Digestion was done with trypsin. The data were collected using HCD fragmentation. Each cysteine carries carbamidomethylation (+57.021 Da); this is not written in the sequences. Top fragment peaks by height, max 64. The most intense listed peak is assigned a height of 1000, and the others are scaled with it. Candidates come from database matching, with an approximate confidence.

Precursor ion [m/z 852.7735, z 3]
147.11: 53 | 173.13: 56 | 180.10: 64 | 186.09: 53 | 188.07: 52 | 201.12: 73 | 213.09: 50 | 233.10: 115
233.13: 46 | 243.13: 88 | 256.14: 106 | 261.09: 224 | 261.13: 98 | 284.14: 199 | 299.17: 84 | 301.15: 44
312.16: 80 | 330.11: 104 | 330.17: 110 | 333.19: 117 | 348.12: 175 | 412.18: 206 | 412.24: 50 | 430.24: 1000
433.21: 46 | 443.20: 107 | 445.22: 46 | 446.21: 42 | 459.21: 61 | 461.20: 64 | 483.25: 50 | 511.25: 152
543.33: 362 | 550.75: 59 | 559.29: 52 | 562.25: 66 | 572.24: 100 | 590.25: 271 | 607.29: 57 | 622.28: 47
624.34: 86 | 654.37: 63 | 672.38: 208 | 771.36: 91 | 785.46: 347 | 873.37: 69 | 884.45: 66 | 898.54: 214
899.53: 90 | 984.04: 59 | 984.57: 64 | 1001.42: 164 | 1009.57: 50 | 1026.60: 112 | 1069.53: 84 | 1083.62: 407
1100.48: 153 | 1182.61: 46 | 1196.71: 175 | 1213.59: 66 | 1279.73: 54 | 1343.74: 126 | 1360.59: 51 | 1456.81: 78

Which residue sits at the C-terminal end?
K = lysine.

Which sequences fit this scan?
MESLEPDAQVLM[+15.9949]LGQILELPWK (confidence 0.99)

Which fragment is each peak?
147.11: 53 y(1) | 173.13: 56 internal-SL-CO | 180.10: 64 unknown | 186.09: 53 internal-GQ | 188.07: 52 unknown | 201.12: 73 internal-SL | 213.09: 50 internal-PD | 233.10: 115 a(2)
233.13: 46 internal-LM[+15.9949]-CO | 243.13: 88 internal-LE | 256.14: 106 internal-PW-CO | 261.09: 224 b(2) | 261.13: 98 internal-LM[+15.9949] | 284.14: 199 internal-PW | 299.17: 84 internal-AQV | 301.15: 44 unknown
312.16: 80 internal-ESL-H2O | 330.11: 104 b(3)-H2O | 330.17: 110 internal-ESL | 333.19: 117 y(2) | 348.12: 175 b(3) | 412.18: 206 internal-PDAQ | 412.24: 50 unknown | 430.24: 1000 y(3)
433.21: 46 a(4) | 443.20: 107 b(4)-H2O | 445.22: 46 unknown | 446.21: 42 internal-M[+15.9949]LGQ | 459.21: 61 internal-ESLE | 461.20: 64 b(4) | 483.25: 50 unknown | 511.25: 152 internal-PDAQV
543.33: 362 y(4) | 550.75: 59 unknown | 559.29: 52 unknown | 562.25: 66 a(5) | 572.24: 100 b(5)-H2O | 590.25: 271 b(5) | 607.29: 57 unknown | 622.28: 47 unknown
624.34: 86 internal-PDAQVL | 654.37: 63 unknown | 672.38: 208 y(5) | 771.36: 91 unknown | 785.46: 347 y(6) | 873.37: 69 b(8) | 884.45: 66 unknown | 898.54: 214 y(7)
899.53: 90 unknown | 984.04: 59 y(17)^2+ | 984.57: 64 unknown | 1001.42: 164 b(9) | 1009.57: 50 y(8)-NH3 | 1026.60: 112 y(8) | 1069.53: 84 unknown | 1083.62: 407 y(9)
1100.48: 153 b(10) | 1182.61: 46 unknown | 1196.71: 175 y(10) | 1213.59: 66 b(11) | 1279.73: 54 y(11)-CH4SO | 1343.74: 126 y(11) | 1360.59: 51 b(12) | 1456.81: 78 y(12)